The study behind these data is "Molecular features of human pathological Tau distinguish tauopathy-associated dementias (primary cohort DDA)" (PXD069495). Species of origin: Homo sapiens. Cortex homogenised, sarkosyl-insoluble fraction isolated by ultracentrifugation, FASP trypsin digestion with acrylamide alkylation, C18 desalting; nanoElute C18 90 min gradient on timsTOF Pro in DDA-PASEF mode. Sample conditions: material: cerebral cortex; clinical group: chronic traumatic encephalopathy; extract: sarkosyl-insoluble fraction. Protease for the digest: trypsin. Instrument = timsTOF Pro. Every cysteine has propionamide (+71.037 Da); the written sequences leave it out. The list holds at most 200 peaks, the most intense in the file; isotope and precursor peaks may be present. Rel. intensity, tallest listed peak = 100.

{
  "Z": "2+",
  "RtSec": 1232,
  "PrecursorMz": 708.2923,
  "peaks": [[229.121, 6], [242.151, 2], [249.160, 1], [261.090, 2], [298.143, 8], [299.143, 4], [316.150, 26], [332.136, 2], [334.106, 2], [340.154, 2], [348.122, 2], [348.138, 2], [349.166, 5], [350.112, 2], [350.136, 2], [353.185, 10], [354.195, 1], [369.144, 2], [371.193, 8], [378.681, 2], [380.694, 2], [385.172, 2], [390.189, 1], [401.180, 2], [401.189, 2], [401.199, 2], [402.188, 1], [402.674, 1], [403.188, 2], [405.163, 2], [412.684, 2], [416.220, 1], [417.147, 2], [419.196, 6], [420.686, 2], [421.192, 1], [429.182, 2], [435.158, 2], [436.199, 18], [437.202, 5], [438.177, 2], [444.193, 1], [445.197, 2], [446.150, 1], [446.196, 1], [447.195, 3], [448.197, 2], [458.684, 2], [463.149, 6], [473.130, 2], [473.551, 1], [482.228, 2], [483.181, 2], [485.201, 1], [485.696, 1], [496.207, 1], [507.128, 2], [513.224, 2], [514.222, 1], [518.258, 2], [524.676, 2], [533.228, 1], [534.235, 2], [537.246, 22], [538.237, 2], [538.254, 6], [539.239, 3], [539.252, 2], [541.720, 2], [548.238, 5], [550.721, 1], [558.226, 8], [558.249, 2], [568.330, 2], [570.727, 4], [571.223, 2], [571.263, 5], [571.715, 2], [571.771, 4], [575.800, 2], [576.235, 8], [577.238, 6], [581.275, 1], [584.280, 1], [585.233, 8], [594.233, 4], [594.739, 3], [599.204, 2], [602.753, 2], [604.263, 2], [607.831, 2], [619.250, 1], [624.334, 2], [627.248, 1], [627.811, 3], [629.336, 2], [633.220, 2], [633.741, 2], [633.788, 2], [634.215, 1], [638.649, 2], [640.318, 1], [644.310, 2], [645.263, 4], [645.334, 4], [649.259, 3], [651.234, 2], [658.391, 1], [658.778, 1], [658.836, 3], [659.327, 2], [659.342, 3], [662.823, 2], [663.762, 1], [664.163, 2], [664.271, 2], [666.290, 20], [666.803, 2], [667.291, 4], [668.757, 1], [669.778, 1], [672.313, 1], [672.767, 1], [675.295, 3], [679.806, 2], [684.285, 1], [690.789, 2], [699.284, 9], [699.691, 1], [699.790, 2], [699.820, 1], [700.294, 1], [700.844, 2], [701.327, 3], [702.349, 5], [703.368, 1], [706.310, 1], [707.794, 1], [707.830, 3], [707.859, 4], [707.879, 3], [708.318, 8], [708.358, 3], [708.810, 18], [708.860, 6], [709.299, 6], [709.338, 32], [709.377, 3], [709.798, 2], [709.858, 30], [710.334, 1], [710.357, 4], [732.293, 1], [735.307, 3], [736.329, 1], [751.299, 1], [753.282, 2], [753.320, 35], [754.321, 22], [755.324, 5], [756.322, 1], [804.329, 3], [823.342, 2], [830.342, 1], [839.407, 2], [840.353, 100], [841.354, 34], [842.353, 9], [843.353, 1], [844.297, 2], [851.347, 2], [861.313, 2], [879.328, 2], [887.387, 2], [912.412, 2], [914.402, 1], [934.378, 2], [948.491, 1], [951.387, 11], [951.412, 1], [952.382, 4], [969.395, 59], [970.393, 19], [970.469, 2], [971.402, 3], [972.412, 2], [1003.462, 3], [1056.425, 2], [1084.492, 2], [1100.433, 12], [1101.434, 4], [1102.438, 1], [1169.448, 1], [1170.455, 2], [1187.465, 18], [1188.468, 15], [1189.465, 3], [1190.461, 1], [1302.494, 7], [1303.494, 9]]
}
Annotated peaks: {"840.35": "y7", "969.40": "y8", "753.32": "y6", "841.35": "y7 13C", "316.15": "b3", "537.25": "y4", "754.32": "y6 13C", "666.29": "y5", "970.39": "y8 13C", "436.20": "y3", "1187.47": "y10", "1188.47": "y10 13C", "1100.43": "y9", "951.39": "y8-H2O", "699.28": "precursor-H2O^2+", "842.35": "y7 13C2", "1303.49": "y11 13C", "558.23": "b5-H2O", "585.23": "y10-H2O^2+", "298.14": "b3-H2O", "576.24": "b5", "1302.49": "y11", "538.25": "y4 13C", "229.12": "b2", "419.20": "a4", "463.15": "int(DSME)", "755.32": "y6 13C2", "437.20": "y3 13C", "548.24": "a5", "349.17": "y2", "667.29": "y5 13C", "645.26": "b6-H2O", "594.23": "y10^2+", "1101.43": "y9 13C", "735.31": "y6-H2O", "971.40": "y8 13C2", "1189.47": "y10 13C2", "594.74": "y10^2+ 13C", "447.20": "b4", "649.26": "y5-NH3", "1170.46": "y10-NH3", "541.72": "y9-H2O^2+", "420.69": "y7^2+", "334.11": "int(DSM)", "429.18": "b4-H2O", "435.16": "int(SMES)", "348.12": "int(SME)", "699.79": "precursor-H2O^2+ 13C", "261.09": "int(ME)", "448.20": "b4 13C", "972.41": "y8 13C3", "405.16": "int(SSET)", "332.14": "y2-NH3", "550.72": "y9^2+", "1102.44": "y9 13C2", "1169.45": "y10-H2O", "732.29": "b7-H2O", "843.35": "y7 13C3", "485.20": "y8^2+", "1190.46": "y10 13C3", "700.29": "precursor-H2O^2+ 13C2", "756.32": "y6 13C3"}
Candidate sequences: {"LDSMESSETSCR": 0.99}
Monoisotopic mass: 1414.5704 Da
Mass error: -0.3 ppm
Source protein: 5'-AMP-activated protein kinase subunit beta-2 (PRKAB2, O43741)
Location: 168-179
Taxon: Homo sapiens
Observed mass: 1414.570 Da
Order not fixed by the main ion series: C11-R12